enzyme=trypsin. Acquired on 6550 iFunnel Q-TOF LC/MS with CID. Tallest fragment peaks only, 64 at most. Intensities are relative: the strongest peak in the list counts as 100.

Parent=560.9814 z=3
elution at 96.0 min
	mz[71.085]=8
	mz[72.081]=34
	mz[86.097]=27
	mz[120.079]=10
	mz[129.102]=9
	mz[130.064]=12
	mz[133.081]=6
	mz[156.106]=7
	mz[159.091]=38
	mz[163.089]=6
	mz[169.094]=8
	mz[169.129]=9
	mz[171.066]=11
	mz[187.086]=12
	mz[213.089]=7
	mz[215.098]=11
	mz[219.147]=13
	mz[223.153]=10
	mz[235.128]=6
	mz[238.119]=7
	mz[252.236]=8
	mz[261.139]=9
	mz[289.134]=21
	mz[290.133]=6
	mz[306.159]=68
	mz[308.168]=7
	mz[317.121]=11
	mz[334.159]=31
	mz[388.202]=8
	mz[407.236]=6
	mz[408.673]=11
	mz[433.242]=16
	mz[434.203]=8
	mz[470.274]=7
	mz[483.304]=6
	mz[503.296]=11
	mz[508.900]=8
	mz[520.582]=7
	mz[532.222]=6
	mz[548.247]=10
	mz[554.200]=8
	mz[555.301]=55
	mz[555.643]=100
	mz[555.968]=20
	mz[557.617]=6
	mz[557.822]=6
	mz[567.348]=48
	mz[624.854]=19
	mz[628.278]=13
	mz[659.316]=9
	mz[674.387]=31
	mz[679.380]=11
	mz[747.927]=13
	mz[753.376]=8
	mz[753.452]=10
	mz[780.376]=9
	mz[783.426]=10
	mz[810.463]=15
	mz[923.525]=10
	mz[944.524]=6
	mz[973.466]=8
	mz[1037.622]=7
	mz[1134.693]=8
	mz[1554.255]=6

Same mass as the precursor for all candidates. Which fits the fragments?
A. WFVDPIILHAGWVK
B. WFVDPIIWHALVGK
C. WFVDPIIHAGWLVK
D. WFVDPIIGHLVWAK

WFVDPIIGHLVWAK, option D. Matched ions (b and y): 7 for A, 7 for B, 7 for C and 9 for D.

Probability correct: 99%
Peak labels:
Imm-V	72.081
Imm-L/I	86.097
Imm-F	120.079
y1-H2O+	129.102
Imm-W	159.091
internal DP	213.089
a2+	306.159
b2+	334.159
internal LVWA	470.274
y4+	503.296
b4+	548.247
parent-NH3+++	555.301
y10++	567.348
y11++	624.854
y12++	674.387
y13++	747.927
y6+	753.452
y7+	810.463